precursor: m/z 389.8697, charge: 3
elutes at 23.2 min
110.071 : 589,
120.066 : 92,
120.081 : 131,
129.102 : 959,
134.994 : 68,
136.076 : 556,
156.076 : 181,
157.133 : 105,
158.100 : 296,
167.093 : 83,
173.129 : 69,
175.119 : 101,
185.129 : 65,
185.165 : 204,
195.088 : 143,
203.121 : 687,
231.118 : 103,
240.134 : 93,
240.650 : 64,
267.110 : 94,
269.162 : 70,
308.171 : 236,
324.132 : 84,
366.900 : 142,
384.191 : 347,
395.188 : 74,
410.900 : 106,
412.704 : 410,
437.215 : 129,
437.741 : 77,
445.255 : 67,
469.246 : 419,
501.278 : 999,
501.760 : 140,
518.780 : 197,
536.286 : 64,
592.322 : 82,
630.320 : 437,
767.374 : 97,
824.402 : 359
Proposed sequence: MVLGHEPRQT (confidence 99%)
PTMs: none
Molecular formula: C49H82N16O15S
Error: +0.6 ppm
Matched intensity: 60%
Bond coverage: 7 of 9
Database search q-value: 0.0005
From protein: 26S proteasome non-ATPase regulatory subunit 14 (PSMD14, O00487)
Observed mass: 1166.587 Da
What each peak is:
120.066 y1 +T
501.278 y4 +PRQ
630.320 y5 +E
767.374 y6 +H
384.191 y6++
824.402 y7 +G
412.704 y7++
469.246 y8++ +L
518.780 y9++ +V
231.118 b2 +MV
203.121 a2
167.093 internal-GH-CO
195.088 internal-GH
267.110 internal-HE
308.171 internal-LGH
324.132 internal-GHE
437.215 internal-LGHE
110.071 immonium H

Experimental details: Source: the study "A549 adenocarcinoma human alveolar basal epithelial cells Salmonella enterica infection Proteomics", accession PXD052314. The study covers Escherichia coli and Homo sapiens. Conditions of this sample: strain: A549; material: cells. Protease digestion: not performed. Instrument = Orbitrap Exploris 480; fragmentation = HCD.